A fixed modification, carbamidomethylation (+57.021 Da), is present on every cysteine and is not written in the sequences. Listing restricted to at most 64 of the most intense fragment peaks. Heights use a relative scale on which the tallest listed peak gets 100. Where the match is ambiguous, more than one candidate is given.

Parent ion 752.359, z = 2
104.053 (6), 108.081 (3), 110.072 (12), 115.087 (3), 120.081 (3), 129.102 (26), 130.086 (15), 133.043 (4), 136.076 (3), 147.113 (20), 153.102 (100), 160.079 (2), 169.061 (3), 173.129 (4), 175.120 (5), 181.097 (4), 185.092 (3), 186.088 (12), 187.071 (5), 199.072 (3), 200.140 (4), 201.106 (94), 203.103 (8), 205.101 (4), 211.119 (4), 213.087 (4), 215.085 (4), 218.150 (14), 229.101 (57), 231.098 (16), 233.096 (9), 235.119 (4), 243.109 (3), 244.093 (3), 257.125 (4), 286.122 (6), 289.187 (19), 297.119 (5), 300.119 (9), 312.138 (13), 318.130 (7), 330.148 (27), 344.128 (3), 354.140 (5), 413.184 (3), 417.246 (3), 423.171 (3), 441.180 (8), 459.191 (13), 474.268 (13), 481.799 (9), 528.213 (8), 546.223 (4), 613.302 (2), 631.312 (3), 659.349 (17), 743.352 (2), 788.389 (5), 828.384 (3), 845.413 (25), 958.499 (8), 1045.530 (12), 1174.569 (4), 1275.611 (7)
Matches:
#1 PMTESLGEGQGQAAK - 99%
Modifications: none; Calculated monoisotopic mass: 1502.7035 Da; Intensity explained: 72%; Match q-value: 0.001; Residues the ladder does not order: P1-M2, G9-Q10
Matched peaks: 104.053 imm M, 129.102 y1-18, 130.086 y1-17, 147.113 y1, 169.061 internal GE-18, 186.088 internal GQ, 187.071 internal GE, 200.140 y2-18, 201.106 a2, 203.103 internal TE-28, 205.101 internal MT-28, 213.087 internal TE-18, 215.085 internal MT-18, 218.150 y2, 229.101 b2, 231.098 internal TE, 233.096 internal MT, 243.109 internal GQG, 244.093 internal GEG, 257.125 internal GQA, 289.187 y3, 300.119 internal TES-18, 312.138 b3-18, 318.130 internal TES, 330.148 b3, 417.246 y4, 441.180 b4-18, 459.191 b4, 474.268 y5, 528.213 b5-18, 546.223 b5, 659.349 y7, 743.352 precursor-18(2+), 788.389 y8, 828.384 y9-17, 845.413 y9, 958.499 y10, 1045.530 y11, 1174.569 y12, 1275.611 y13

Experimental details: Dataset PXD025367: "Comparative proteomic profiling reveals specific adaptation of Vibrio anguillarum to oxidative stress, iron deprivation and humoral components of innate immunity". Experimental condition: organism: Vibrio anguillarum. For digestion, trypsin was used. Instrument: Q Exactive, HCD.